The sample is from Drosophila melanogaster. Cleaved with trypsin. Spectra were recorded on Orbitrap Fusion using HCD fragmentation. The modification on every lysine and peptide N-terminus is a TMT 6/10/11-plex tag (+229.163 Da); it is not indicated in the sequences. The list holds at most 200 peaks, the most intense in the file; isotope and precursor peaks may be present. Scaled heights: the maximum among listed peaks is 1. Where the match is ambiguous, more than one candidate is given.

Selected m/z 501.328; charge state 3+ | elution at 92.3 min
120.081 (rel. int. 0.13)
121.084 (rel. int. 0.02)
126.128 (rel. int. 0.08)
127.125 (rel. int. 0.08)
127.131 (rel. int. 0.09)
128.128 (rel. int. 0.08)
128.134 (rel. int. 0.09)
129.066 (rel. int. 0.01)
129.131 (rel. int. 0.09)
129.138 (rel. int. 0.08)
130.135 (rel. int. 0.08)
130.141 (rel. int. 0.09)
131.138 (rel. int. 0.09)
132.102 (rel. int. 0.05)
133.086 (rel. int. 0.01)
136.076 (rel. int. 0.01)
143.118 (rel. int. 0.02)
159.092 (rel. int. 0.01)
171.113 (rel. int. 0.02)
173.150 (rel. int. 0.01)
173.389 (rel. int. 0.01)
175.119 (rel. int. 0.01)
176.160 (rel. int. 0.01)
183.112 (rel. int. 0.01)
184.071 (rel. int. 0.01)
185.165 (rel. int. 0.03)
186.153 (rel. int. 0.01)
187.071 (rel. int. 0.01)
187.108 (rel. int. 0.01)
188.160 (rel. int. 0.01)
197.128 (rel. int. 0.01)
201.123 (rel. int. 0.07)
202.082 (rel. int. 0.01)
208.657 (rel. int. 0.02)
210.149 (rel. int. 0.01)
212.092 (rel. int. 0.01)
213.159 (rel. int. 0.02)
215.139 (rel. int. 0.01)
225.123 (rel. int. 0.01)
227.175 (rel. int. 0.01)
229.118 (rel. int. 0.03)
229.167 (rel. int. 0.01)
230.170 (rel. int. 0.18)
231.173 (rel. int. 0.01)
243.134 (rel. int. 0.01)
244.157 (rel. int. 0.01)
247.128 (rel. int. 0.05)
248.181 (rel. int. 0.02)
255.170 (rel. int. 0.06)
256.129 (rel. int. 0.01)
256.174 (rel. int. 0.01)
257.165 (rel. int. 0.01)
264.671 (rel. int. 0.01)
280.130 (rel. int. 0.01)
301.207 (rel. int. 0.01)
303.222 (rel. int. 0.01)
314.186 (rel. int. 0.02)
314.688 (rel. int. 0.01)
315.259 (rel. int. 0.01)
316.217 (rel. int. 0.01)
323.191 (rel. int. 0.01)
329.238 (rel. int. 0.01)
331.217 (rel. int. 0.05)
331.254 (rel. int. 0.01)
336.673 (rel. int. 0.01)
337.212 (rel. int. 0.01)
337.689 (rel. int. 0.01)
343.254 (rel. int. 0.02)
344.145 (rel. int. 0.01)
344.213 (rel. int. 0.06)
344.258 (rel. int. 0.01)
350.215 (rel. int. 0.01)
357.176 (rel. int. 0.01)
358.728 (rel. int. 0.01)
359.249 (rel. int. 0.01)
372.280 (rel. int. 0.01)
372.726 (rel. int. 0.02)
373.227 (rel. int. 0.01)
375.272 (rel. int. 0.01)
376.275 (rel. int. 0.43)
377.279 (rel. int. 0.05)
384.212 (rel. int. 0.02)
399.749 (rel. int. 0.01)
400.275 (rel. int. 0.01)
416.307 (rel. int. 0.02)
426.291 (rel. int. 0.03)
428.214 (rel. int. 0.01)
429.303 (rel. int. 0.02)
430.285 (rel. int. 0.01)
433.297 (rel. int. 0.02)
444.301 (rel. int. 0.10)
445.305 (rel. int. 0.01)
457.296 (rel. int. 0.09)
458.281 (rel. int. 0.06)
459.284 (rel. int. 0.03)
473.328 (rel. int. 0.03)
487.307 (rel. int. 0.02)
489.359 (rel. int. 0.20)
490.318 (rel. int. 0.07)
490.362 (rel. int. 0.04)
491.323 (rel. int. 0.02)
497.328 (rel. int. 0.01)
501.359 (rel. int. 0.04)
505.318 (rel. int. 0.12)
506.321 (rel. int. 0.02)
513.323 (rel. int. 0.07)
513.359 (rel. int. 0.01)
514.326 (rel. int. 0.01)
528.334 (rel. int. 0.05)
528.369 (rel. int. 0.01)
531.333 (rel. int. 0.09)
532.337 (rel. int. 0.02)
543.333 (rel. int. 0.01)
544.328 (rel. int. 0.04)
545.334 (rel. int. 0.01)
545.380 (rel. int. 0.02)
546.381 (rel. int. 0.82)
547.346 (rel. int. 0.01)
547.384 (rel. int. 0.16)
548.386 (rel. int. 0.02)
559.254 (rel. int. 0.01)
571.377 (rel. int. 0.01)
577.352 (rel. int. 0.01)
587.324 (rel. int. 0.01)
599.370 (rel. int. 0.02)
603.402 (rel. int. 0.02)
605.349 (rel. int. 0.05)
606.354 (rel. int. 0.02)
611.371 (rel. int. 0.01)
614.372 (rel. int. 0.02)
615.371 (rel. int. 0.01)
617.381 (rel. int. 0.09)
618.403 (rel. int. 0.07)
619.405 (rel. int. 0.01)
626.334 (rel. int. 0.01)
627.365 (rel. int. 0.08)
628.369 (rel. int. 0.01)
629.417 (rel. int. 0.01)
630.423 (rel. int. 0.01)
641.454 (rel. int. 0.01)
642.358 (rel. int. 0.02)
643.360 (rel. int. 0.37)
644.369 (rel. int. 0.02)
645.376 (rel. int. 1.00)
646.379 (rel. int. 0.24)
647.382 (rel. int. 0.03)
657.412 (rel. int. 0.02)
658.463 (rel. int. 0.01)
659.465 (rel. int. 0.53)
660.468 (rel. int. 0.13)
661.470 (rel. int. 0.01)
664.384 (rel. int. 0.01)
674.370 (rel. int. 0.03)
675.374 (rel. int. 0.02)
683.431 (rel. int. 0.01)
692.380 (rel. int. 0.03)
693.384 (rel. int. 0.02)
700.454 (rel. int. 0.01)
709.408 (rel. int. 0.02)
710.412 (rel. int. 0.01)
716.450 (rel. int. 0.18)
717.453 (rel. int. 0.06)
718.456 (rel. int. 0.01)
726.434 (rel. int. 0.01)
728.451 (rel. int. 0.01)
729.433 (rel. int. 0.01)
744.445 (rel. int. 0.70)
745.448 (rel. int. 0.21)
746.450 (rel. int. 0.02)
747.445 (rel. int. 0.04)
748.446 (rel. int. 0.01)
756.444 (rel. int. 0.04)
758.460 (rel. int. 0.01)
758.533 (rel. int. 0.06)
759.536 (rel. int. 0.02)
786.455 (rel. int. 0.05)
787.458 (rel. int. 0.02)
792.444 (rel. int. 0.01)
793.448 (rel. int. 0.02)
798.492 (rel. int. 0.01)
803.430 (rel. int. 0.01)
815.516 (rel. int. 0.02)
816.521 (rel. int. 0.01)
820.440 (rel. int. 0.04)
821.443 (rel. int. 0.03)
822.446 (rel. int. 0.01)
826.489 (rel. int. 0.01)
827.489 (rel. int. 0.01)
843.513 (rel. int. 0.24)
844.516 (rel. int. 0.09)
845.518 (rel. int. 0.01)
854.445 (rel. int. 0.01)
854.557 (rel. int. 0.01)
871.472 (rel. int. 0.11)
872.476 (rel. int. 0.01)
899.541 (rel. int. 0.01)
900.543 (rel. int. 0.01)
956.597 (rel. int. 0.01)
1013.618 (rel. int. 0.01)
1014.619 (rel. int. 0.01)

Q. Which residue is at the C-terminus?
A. Lysine, K.

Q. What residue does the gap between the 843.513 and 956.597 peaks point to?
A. A residue mass of 113.084, that of leucine or isoleucine (L/I), matches the observed gap of 113.084.

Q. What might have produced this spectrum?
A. TISNVVIGLK [almost certain, 99%]

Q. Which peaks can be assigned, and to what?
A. y1 at 376.275; y2 at 489.359; y3 at 546.381; y4 at 659.465; y5 at 758.533; y6 2+ at 429.303; b1 at 331.217; b2 at 444.301; b3 at 531.333; b4 at 645.376; b5 at 744.445; b6 at 843.513; b7 at 956.597; b8 at 1013.618; y1-NH3 at 359.249; y3-H2O at 528.369; y4-H2O at 641.454; b2-H2O at 426.291; b3-H2O at 513.323; b4-H2O at 627.365; b5-H2O at 726.434; b6-NH3 at 826.489; a1 at 303.222; a2 at 416.307; a4 at 617.381; a5 at 716.450; a6 at 815.516; int IG-CO at 143.118; int IG at 171.113; int IS-H2O at 183.112; int SN-H2O at 184.071; int VI-CO at 185.165; int IS at 201.123; int SN at 202.082; int VI at 213.159; intact tag at 230.170; reporter ion at 126.128; reporter ion at 127.125; reporter ion at 127.131; reporter ion at 128.128; reporter ion at 128.134; reporter ion at 129.131; reporter ion at 129.138; reporter ion at 130.135; reporter ion at 130.141; reporter ion at 131.138; intact tag isotope at 231.173; y1 isotope at 377.279; b2 isotope at 445.305; y2 isotope at 490.362; b3-H2O isotope at 514.326; b3 isotope at 532.337; y3 isotope at 547.384; y3 2nd isotope at 548.386; b4-H2O isotope at 628.369; b4 isotope at 646.379; b4 2nd isotope at 647.382; y4 isotope at 660.468; y4 2nd isotope at 661.470; a5 isotope at 717.453; a5 2nd isotope at 718.456; b5 isotope at 745.448; b5 2nd isotope at 746.450; y5 isotope at 759.536; a6 isotope at 816.521; b6-NH3 isotope at 827.489; b6 isotope at 844.516; b6 2nd isotope at 845.518; b8 isotope at 1014.619

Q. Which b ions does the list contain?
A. b1, b2, b3, b4, b5, b6, b7 and b8.